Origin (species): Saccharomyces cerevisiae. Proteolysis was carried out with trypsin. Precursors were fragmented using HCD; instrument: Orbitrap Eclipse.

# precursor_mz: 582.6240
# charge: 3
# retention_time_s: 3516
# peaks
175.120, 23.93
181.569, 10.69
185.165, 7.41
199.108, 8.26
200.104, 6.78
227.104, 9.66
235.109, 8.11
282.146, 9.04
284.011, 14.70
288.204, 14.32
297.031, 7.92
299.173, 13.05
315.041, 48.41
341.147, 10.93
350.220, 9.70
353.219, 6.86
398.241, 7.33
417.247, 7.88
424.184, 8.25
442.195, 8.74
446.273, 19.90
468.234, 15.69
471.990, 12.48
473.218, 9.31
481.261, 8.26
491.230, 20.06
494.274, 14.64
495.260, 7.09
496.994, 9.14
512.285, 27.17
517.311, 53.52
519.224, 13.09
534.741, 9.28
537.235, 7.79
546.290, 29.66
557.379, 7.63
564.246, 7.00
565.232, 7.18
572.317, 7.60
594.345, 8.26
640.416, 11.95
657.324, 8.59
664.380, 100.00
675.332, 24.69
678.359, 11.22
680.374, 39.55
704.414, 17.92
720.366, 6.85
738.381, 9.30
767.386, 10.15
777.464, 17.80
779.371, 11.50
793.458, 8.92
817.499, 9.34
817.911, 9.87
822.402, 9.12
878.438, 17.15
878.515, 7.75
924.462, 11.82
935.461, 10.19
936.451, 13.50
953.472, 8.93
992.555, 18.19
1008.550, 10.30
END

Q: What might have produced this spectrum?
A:
1. VLHMLSENFEEEIR - confident

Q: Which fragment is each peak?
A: y1 = 175.12 | a2 = 185.17 | y2 = 288.20 | b3 = 350.22 | y3 = 417.25 | b4 = 481.26 | y4 = 546.29 | b5 = 594.35 | y5-H2O = 657.32 | y5 = 675.33 | y6 = 822.40 | b8 = 924.46 | y7 = 936.45